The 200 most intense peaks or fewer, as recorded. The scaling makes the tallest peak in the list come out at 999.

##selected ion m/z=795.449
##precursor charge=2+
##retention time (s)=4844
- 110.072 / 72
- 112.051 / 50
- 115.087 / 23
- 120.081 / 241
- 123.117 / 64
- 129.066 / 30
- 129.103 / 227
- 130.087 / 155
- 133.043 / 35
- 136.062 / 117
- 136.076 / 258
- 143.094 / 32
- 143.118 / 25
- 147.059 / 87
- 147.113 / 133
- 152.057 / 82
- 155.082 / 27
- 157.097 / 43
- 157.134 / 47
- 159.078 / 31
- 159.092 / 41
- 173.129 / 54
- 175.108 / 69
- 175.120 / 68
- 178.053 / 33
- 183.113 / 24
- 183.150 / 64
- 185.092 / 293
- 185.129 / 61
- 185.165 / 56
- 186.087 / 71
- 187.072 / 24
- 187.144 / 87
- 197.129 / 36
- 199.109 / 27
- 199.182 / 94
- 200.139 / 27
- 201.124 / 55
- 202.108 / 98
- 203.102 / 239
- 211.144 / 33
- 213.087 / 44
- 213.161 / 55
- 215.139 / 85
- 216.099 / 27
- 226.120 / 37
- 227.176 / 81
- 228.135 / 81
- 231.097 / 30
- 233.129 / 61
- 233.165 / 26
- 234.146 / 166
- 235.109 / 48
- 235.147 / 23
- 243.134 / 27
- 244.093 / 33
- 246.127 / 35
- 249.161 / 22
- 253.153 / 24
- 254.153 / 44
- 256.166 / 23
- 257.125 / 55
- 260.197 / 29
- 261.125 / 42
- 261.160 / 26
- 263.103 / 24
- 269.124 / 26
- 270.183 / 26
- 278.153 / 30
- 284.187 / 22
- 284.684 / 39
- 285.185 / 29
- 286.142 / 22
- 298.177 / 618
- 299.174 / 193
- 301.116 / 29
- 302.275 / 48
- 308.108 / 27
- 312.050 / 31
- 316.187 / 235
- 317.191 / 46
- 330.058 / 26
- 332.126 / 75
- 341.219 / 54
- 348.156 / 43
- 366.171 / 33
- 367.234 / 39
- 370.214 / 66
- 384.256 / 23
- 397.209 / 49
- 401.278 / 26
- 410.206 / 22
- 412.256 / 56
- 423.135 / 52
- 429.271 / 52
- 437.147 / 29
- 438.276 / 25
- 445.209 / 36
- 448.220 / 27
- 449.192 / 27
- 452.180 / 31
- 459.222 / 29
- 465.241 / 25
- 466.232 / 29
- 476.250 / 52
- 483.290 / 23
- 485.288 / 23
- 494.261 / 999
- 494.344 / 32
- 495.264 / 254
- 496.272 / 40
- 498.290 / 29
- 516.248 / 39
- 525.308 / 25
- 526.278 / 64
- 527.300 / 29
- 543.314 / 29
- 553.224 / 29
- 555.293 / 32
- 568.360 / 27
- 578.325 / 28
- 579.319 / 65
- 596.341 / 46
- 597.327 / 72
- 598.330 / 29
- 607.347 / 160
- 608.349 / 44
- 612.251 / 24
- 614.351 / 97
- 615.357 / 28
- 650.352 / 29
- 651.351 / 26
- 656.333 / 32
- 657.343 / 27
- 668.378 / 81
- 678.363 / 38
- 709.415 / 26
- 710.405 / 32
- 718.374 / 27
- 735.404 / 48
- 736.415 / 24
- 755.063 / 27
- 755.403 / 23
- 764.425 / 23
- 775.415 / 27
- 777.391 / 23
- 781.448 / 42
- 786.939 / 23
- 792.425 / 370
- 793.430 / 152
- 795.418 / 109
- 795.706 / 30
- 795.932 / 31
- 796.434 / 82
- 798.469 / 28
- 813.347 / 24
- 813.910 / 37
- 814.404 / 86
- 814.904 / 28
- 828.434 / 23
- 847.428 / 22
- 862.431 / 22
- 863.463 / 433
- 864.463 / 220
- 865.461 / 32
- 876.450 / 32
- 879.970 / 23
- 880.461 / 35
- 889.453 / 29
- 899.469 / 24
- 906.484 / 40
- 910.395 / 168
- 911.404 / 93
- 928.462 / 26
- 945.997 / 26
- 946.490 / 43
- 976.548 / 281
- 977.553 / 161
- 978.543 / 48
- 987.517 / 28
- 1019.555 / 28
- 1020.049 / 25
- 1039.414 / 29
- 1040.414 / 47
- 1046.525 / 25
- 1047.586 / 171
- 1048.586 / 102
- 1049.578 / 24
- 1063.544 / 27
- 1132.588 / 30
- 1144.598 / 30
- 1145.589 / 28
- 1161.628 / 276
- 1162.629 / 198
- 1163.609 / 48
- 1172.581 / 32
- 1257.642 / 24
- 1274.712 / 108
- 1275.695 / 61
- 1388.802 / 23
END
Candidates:
1. TTLLNALAGQLPYSK	0.99
Mods: none
Chemical formula: C72H120N18O22
Monoisotopic mass: 1588.8825 Da
Matched intensity: 62%
Backbone bonds with an ion: 13 of 14
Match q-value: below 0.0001
Order not fixed by the main ion series: none
Fragment assignments: y1 147.11; y2 234.15; y3 397.21; y4 494.26; y5 607.35; y6 735.40; y7 792.43; y8 863.46; y9 976.55; y10 1047.59; y11 1161.63; y12 1274.71; b2 203.10; b3 316.19; b4 429.27; b5 543.31; b6 614.35; b8 798.47; y1-H2O 129.10; y1-NH3 130.09; y4-H2O 476.25; y6-NH3 718.37; y11-NH3 1144.60; b2-H2O 185.09; b3-H2O 298.18; b5-H2O 525.31; b6-H2O 596.34; b6-NH3 597.33; b7-NH3 710.41; b8-NH3 781.45; a2 175.11; a4 401.28; parent-NH3++ 786.94; internal AG 129.07; internal AL-CO 157.13; internal LP-CO 183.15; internal AL 185.13; internal NA 186.09; internal TL-CO 187.14; internal TL-H2O 197.13; internal LL-CO 199.18; internal LN-CO 200.14; internal LP 211.14; internal TL 215.14; internal LL 227.18; internal LN 228.14; internal PY-CO 233.13; internal ALA 256.17; internal AGQ 257.13; internal PY 261.13; internal LNA 299.17; internal LLN 341.22; internal PYS 348.16; internal LLNA 412.26; immonium Y 136.08; y2 isotope 235.15; b3 isotope 317.19; y4 isotope 495.26; y4 2nd isotope 496.27; b6-NH3 isotope 598.33; y5 isotope 608.35; b6 isotope 615.36; y7 isotope 793.43; y8 isotope 864.46; y8 2nd isotope 865.46; y9 isotope 977.55; y10 isotope 1048.59; y11 isotope 1162.63

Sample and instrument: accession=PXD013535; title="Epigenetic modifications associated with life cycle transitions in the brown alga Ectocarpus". The sample was taken from Ectocarpus siliculosus. Conditions of this sample: strain: Ec32; material: histones from isolated nuclei; extract: acid-extracted histones, SDS-PAGE gel band, protease digest. The proteins underwent trypsin digestion. How were the spectra acquired? On Q Exactive HF-X, using HCD.